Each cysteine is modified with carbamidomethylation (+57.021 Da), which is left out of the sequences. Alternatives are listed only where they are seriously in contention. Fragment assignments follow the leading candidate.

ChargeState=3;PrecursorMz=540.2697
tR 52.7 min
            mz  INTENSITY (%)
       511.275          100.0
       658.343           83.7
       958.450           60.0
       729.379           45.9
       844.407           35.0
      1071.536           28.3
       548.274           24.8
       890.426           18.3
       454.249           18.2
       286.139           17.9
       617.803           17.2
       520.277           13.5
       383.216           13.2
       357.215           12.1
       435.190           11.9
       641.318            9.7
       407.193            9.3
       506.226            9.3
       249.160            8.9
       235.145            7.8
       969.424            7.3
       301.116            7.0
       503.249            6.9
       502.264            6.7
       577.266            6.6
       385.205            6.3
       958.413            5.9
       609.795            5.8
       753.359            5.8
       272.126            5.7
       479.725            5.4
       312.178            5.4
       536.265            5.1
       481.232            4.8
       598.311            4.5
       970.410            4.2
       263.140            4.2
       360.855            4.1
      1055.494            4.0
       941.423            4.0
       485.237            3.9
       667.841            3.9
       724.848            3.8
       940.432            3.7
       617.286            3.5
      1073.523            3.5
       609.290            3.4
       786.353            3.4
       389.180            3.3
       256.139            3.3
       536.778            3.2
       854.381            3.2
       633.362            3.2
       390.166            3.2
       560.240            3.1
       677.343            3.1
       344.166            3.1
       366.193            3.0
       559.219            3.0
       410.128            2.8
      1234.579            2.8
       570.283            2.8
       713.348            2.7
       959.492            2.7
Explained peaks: {"y_2 +HR": 312.178, "y_3 +A": 383.216, "y_4 +A": 454.249, "y_5 +G": 511.275, "y_5²⁺": 256.139, "y_6 +F": 658.343, "y_7 +A": 729.379, "y_8 +D": 844.407, "y_9 +N": 958.450, "y_9²⁺": 479.725, "y_10 +I": 1071.536, "y_10²⁺": 536.265, "y_11 +Y": 1234.579, "y_11²⁺": 617.803, "y_13²⁺ +DV": 724.848, "y_14²⁺ +G": 753.359, "b_3 +LGD": 286.139, "b_4 +V": 385.205, "b_5 +Y": 548.274, "b_8 +IND": 890.426, "y_3-NH3": 366.193, "y_6-NH3": 641.318, "y_9-H2O": 940.432, "y_9-NH3": 941.423, "y_11-NH3²⁺": 609.290, "a_4": 357.215, "a_5": 520.277, "int. VY-CO": 235.145, "int. VY": 263.140, "int. GDV": 272.126, "int. NDA": 301.116, "int. GDVY": 435.190, "int. YIND": 506.226}
Possible peptides:
1. LGDVYINDAFGAAHR: 0.99
Modifications: none | Molecular formula: C72H107N21O22 | Share of listed intensity explained: 81% | Backbone bonds with an ion: 13 of 14 | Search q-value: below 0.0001 | Stretches of unproven order: H14-R15

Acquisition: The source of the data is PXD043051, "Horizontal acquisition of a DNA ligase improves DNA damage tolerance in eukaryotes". Organism of origin: Adineta vaga. Conditions of this sample: material: whole animal soluble protein extract. Proteolytic enzyme: trypsin. Instrument: timsTOF Pro.